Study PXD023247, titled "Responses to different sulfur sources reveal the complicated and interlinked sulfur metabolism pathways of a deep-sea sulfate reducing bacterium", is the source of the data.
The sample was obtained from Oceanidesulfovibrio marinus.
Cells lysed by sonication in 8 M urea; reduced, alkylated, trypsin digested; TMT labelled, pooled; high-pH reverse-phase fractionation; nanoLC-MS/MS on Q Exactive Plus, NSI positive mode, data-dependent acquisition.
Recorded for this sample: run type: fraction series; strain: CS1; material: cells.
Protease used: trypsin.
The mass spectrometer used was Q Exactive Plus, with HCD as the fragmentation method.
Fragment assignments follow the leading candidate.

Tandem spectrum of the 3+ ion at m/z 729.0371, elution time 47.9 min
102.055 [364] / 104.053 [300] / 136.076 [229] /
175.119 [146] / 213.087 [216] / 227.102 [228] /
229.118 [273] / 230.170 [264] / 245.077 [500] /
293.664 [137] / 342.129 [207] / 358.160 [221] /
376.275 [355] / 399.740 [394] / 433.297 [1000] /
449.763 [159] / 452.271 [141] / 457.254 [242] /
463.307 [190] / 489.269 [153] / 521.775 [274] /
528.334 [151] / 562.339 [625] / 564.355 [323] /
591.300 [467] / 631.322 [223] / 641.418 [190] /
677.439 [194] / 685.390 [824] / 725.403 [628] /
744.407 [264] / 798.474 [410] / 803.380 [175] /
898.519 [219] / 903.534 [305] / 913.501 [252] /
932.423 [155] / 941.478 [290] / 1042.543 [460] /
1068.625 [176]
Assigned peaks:
| m/z | ion |
|---|---|
| 433.297 | y2 |
| 685.390 | b5 |
| 725.403 | y4 |
| 562.339 | y3 |
| 245.077 | internal-DE |
| 1042.543 | b8 |
| 798.474 | b6 |
| 102.055 | imm E |
| 376.275 | y1 |
| 104.053 | imm M |
| 941.478 | y6 |
| 229.118 | internal-ID |
| 230.170 | tag ion |
| 913.501 | b7 |
| 136.076 | imm Y |
| 358.160 | internal-IDE |
| 489.269 | b3 |
Call: [TMT6plex]-AMGPVIDEMASEYEGK[TMT6plex]
P(correct): 99%
Competing matches: none close
Modifications: a TMT 6/10/11-plex tag on the N-terminus and a TMT 6/10/11-plex tag on K16
Calculated monoisotopic mass: 2184.0848 Da
Cleavages seen: 10 of 15
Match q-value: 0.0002
Protein match: Thioredoxin (trxA, A0A6P1ZII2)
Residues whose order the peaks leave open: A1-G3, P4-V5, M9-A10, S11-E12
Further peaks fit a co-eluting peptide: [TMT6plex]-QGLIQELGVNPELTSK[TMT6plex]/3 at m/z 728.76, with y2 463.307, b3 528.334, y3 564.355, b4 641.418, y4 677.439, b6 898.519, y6 903.534, b8 1068.625